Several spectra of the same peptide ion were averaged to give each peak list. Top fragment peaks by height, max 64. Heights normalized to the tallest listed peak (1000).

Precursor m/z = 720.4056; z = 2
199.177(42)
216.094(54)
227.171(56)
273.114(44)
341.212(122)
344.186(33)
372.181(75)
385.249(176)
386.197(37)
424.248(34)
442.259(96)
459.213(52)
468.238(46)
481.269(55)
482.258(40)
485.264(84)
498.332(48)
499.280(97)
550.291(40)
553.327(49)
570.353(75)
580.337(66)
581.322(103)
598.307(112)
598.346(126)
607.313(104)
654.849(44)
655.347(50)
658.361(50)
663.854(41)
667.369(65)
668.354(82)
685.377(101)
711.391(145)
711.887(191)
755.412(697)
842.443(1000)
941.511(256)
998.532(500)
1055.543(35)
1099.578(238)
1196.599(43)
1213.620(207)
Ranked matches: {"LLNTGVSPC[Carbamidomethyl]LPLR": "70%", "LINTGVSPC[Carbamidomethyl]LPLR": "25%"}
Assignments (first sequence): 199.177 (a2); 216.094 (internal NT); 227.171 (b2); 273.114 (internal NTG); 341.212 (b3); 372.181 (internal NTGV); 385.249 (y3); 386.197 (internal LNTG); 424.248 (b4-H2O); 442.259 (b4); 481.269 (b5-H2O); 482.258 (b5-NH3); 498.332 (y4); 499.280 (b5); 550.291 (y10++); 570.353 (a6); 580.337 (b6-H2O); 581.322 (b6-NH3); 598.307 (y11-H2O++); 598.346 (b6); 607.313 (y11++); 654.849 (y12-H2O++); 655.347 (y12-NH3++); 658.361 (y5); 663.854 (y12++); 667.369 (b7-H2O); 668.354 (b7-NH3); 685.377 (b7); 711.391 (prec-H2O++); 711.887 (prec-NH3++); 755.412 (y6); 842.443 (y7); 941.511 (y8); 998.532 (y9); 1055.543 (b10); 1099.578 (y10); 1196.599 (y11-NH3); 1213.620 (y11)

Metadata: The sample originates from Zea mays. MS/MS fragmentation: CID.